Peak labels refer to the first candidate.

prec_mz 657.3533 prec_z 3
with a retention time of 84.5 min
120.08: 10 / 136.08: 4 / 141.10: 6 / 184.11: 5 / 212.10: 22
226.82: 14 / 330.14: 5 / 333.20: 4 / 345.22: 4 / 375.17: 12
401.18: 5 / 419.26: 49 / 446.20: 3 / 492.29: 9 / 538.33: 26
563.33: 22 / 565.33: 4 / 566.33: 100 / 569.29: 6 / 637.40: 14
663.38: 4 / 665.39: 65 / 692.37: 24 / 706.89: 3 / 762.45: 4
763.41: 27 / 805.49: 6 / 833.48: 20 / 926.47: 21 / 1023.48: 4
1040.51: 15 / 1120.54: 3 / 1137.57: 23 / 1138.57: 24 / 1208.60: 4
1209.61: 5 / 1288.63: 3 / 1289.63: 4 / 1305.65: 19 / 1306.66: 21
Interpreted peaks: y3 345.22, y4 492.29, y5 563.33, y6 692.37, y7 763.41, y8 926.47, y9 1040.51, y10 1137.57, y10(2+) 569.29, y11 1208.60, y12 1305.65, b1 419.26, b2 566.33, b3 665.39, b4 762.45, b5 833.48, y9-NH3 1023.48, y10-NH3 1120.54, y12-NH3 1288.63, a2 538.33, a3 637.40, a5 805.49, internal-PN-CO 184.11, internal-PN 212.10, internal-PNY 375.17, internal-APNY 446.20, imm(F) 120.08, imm(Y) 136.08, y10 isotope 1138.57, y11 isotope 1209.61, y12-NH3 isotope 1289.63, y12 isotope 1306.66
Top candidate: (tmtpro)-NFVPAPNYAEAFLGR
Est. probability: 0.99
Runners-up: none found
PTMs: a TMTpro tag on the N-terminus; Monoisotopic mass: 1969.0382 Da; Precursor error: -0.1 ppm; Backbone bonds with an ion: 12 of 14; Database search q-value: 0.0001; Observed mass: 1969.038 Da; Order not shown by the fragments: L13-R15

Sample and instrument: enzyme=trypsin. Data were collected on Orbitrap Fusion Lumos.